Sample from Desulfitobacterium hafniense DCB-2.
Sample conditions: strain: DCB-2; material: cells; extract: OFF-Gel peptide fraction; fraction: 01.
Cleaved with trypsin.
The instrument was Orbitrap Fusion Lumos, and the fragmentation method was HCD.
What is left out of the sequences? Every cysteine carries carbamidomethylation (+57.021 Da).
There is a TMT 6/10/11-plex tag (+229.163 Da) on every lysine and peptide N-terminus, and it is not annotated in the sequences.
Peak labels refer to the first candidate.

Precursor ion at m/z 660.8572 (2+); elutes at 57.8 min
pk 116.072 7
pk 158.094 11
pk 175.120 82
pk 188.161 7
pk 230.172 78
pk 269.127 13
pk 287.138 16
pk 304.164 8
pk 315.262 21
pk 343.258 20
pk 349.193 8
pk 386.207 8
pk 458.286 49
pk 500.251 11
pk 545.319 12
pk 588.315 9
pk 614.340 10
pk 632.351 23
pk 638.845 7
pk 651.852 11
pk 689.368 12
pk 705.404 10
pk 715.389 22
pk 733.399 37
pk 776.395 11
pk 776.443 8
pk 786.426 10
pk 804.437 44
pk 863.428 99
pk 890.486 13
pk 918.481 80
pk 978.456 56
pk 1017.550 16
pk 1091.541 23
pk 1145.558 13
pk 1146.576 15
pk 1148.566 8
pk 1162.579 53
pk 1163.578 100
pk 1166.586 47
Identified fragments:
863.428  y8
175.120  y1
918.481  b7
230.172  cleaved tag
978.456  y9
458.286  b2
804.437  b6
733.399  b5
632.351  b4
715.389  b5-H2O
315.262  a1
343.258  b1
1017.550  b8
287.138  y2-NH3
890.486  a7
545.319  b3
689.368  y6
651.852  parent-H2O++
158.094  y1-NH3
500.251  y4-NH3
776.395  y7
614.340  b4-H2O
786.426  b6-H2O
705.404  a5
588.315  y5
304.164  y2
776.443  a6
386.207  y3-NH3
Peptide call: IDSSTANVER
Probability: 99%
Precursor error: +8.7 ppm
Intensity explained: 72%
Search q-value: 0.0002
From protein: Methyl-accepting chemotaxis sensory transducer (Dhaf_3136, B8G098)
Location: 438-447
Species: Desulfitobacterium hafniense
Neutral mass: 1319.700 Da
Order taken from the database: none